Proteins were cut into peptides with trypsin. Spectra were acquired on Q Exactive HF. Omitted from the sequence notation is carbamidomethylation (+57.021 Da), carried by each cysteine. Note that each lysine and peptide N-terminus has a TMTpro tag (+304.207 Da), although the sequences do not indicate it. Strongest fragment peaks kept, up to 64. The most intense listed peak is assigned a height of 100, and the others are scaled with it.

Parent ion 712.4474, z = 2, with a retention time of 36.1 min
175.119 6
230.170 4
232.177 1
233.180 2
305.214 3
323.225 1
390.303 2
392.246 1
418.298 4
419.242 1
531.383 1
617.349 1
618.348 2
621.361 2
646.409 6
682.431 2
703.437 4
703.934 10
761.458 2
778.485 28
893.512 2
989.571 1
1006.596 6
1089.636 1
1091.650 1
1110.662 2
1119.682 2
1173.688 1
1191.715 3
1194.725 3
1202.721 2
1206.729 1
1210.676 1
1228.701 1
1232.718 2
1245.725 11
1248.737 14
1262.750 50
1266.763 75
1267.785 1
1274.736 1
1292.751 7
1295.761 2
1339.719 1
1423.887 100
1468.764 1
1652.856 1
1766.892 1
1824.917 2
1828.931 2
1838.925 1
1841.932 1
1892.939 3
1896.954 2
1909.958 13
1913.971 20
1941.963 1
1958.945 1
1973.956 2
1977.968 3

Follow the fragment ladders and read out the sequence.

Taking the precursor at m/z 712.4474 with its charge of 2+, we get a neutral mass of 1422.880 Da.

Reading the y ions from the C-terminus, with water plus a proton (19.018) as the start:
y1 175.119: +156.101 = R
y(n) 778.485: +603.366 = an unread stretch
y(n) 893.512: +115.027 = D
y(n) 1006.596: +113.084 = L/I
MH+ exceeds the last y ion by 417.29, corresponding to L/I with the terminal +304.21

Stepping through the b ions from the N-terminus, beginning from a proton (1.007):
b1 418.298: +417.291 = L/I with the terminal +304.21
b2 531.383: +113.085 = L/I
b3 646.409: +115.026 = D
b4 703.437: +57.028 = G
From the end of the b ladder to the whole peptide (MH+, less water): 702.44 = an unread stretch

From b 703.437, y 175.119 and the neutral mass: 546.34 = possibly K(+304.21) + N

What the steps support is LLDG<546.34>R; they leave the rest open. Any L could be I.

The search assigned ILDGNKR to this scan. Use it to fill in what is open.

NK(tmtpro) accounts for the 546.34 gap (calc. 546.345).
Its calculated mass is 1422.880 Da, and the precursor gives 1422.880.

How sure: almost certain
Fragment matches: y1 at 175.12, whole tag at 305.21, a1 at 390.30, b1 at 418.30, b2 at 531.38, b3 at 646.41, b4 at 703.44, precursor-NH3^2+ at 703.93, y4-NH3 at 761.46, y4 at 778.49, y5 at 893.51, y6-NH3 at 989.57, y6 at 1006.60, precursor at 1423.89
Probable co-eluting peptide: SQM(ox)EEEKTEMIR, 3+, precursor 712.37. Ions: y3 at 419.24, y7 at 1210.68, y8 at 1339.72, y9 at 1468.76